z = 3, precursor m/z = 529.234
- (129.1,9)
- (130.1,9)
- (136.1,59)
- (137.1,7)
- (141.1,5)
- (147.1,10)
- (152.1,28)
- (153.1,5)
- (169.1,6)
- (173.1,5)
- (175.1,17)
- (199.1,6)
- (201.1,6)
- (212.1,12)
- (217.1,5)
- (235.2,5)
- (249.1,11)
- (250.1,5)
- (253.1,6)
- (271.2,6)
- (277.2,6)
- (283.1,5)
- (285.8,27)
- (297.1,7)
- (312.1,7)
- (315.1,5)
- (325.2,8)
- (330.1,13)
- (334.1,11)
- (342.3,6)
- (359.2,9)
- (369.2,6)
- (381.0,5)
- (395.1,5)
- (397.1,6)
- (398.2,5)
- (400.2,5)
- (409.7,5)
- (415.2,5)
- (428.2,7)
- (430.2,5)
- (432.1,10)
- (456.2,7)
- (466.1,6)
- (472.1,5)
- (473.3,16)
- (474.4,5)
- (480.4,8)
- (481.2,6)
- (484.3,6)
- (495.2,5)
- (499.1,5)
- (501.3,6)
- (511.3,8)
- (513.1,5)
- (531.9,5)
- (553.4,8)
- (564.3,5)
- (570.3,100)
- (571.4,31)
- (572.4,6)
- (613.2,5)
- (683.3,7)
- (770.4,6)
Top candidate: NS(ph)SGSSESSLPNLAR (0.60); or NSS(ph)GSSESSLPNLAR (0.15); or NSSGS(ph)SESSLPNLAR (0.05); or NSSGSSES(ph)SLPNLAR (0.05)
Positional isomers that this scan does not fully resolve.
Protein: AP2-associated protein kinase 1 (Aak1, Q3UHJ0); Position in protein: 934-948; Protein's organism: Mus musculus
Ions assigned (top candidate): b3-H3PO4²⁺ at 136.1; y1 at 175.1; b3-H3PO4 at 271.2; y5²⁺ at 285.8; y3 at 359.2; b3 at 369.2; b5-H3PO4 at 415.2; y4 at 473.3; y4 iso1 at 474.4; b5-H2O at 495.2; b5 at 513.1; y5 at 570.3; y5 iso1 at 571.4; y6 at 683.3; y7 at 770.4

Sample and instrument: organism=Mus musculus. Spectrometer: Orbitrap Fusion Lumos. Fragment m/z values are accurate only to about 0.5.